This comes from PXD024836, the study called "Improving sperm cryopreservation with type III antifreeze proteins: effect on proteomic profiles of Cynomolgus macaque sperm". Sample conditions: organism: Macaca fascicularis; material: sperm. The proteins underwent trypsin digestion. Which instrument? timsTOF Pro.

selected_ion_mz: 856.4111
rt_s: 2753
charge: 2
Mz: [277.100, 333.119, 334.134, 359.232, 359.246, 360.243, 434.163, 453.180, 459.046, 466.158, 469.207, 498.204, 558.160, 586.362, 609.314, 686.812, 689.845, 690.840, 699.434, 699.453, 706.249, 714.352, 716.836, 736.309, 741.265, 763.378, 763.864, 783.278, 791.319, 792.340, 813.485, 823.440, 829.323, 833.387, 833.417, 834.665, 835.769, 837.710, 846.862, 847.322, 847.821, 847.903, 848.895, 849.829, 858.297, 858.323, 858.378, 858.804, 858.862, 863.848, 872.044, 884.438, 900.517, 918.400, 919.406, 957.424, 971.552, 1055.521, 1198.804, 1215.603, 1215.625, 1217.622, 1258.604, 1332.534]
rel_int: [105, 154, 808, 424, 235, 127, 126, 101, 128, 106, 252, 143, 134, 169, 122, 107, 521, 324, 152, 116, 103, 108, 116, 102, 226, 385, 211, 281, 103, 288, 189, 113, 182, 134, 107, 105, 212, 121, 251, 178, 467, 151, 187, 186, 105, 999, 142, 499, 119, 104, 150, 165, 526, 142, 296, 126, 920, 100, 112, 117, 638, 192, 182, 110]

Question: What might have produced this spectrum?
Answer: GEFYN[Deamidated]EASNLQVAIR
Confidence in the match: 95%
Competing matches: none close

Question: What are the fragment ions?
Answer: 334.134 (b(3)), 586.362 (y(5)), 689.845 (y(12)++), 741.265 (b(6)), 763.378 (y(13)++), 813.485 (y(7)), 847.903 (p-NH3++), 900.517 (y(8)), 971.552 (y(9)), 1215.625 (y(11))

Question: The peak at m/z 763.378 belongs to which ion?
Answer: What appears at m/z 763.378 is y(13)++, namely the last 13 residues (FYNEASNLQVAIR), charge 2+.